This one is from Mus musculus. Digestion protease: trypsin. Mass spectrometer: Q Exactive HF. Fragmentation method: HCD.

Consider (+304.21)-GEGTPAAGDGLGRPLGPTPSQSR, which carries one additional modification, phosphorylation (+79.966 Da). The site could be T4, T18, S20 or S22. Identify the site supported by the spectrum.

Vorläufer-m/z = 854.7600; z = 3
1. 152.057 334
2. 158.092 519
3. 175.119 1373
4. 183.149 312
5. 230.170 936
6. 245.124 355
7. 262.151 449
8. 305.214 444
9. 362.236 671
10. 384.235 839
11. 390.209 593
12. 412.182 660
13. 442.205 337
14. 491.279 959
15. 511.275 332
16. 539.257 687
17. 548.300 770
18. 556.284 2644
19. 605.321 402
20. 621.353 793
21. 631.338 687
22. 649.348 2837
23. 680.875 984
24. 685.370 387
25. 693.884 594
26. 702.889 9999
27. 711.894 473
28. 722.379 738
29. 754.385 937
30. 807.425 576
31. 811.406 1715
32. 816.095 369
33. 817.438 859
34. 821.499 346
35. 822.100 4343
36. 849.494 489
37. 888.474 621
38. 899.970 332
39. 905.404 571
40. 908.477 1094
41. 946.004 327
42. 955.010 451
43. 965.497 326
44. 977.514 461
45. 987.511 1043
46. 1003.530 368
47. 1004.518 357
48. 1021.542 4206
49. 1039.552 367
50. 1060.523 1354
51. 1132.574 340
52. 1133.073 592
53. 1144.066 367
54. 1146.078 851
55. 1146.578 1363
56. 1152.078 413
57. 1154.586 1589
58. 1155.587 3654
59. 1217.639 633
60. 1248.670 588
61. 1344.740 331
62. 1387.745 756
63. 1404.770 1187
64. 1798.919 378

The modified residue is S20: (+304.21)-GEGTPAAGDGLGRPLGPTPS(+79.97)QSR. When tested against b18++ at 955.010 and b19++ at 1003.530, the placement at S20 holds and the placement at T18 does not. With the modification on S20 there is a fit to y2 at 262.151 and y3 at 390.209; with it on S22 there is not. Modification at S20 explains b4 at 649.348, b6 at 817.438 and b9 at 1060.523; modification at T4 does not.

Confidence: 0.85
Other possibilities: (+304.21)-GEGTPAAGDGLGRPLGPT(+79.97)PSQSR	0.10
Assigned peaks, taking the likeliest candidate: 175.12 = y1, 262.15 = y2, 390.21 = y3, 362.24 = b1, 491.28 = b2, 548.30 = b3, 649.35 = b4, 817.44 = b6, 888.47 = b7, 1060.52 = b9, 722.38 = b13++, 955.01 = b18++, 1003.53 = b19++, 158.09 = y1-NH3, 245.12 = y2-NH3, 556.28 = y5-H3PO4, 754.39 = y7-H3PO4, 811.41 = y8-H3PO4, 1021.54 = y10-H3PO4, 511.28 = y10-H3PO4++, 1404.77 = y14-H3PO4, 702.89 = y14-H3PO4++, 908.48 = y19-H3PO4++, 987.51 = y21-H3PO4++, 631.34 = b4-H2O, 946.00 = b18-H2O++, 621.35 = a4, 822.10 = precursor-H3PO4+++, 384.24 = internal GLGR, 412.18 = internal PAAGD, 305.21 = intact tag